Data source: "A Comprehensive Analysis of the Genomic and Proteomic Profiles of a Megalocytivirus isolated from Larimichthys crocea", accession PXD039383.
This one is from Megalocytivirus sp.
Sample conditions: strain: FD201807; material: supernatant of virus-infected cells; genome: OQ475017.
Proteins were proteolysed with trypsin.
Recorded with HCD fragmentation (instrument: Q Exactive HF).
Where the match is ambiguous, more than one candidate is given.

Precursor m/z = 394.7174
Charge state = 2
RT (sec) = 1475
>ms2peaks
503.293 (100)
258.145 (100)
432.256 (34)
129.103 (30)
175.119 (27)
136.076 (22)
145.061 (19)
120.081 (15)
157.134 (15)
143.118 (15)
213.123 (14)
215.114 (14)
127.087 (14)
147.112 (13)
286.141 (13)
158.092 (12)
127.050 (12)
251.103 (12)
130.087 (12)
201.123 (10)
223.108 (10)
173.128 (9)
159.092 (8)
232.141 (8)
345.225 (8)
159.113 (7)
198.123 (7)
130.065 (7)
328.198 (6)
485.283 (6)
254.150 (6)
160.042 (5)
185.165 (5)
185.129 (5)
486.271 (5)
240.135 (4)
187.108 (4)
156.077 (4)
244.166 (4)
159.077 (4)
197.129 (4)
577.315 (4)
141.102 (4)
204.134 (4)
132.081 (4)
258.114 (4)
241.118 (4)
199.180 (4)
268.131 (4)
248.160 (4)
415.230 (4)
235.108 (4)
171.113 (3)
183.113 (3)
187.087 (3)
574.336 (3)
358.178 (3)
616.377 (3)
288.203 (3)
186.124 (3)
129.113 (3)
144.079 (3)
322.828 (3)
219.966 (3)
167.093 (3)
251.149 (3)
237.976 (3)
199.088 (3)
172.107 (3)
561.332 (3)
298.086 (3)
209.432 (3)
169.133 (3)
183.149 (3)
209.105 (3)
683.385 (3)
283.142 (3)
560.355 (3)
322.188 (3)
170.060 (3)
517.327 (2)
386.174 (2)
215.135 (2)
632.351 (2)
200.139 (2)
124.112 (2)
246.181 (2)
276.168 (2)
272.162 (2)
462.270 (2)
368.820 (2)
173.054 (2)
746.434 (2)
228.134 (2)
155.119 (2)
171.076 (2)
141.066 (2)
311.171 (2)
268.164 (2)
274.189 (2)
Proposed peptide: [Carbamidomethyl]-DLASLGR [toss-up, 55%]; or D[Carbamidomethyl]LASLGR [long shot, 35%]
Source protein: Vitamin D-binding protein (GC, Q3MHN5)
Matched peaks for the leading candidate: imm R = 129.113; int AS-H2O = 141.066; int LG-CO = 143.118; a1 = 145.061; int LA-CO = 157.134; y1-NH3 = 158.092; int AS = 159.077; int LG = 171.113; b1 = 173.054; int SL-CO = 173.128; y1 = 175.119; int SL-H2O = 183.113; int LA = 185.129; int SL = 201.123; y2-NH3 = 215.114; y2 = 232.141; int LAS-H2O = 254.150; a2 = 258.145; b2-H2O = 268.131; int LAS = 272.162; b2 = 286.141; y3-NH3 = 328.198; y3 = 345.225; y4-NH3 = 415.230; y4 = 432.256; y5-H2O = 485.283; y5-NH3 = 486.271; y5 = 503.293; y6 = 616.377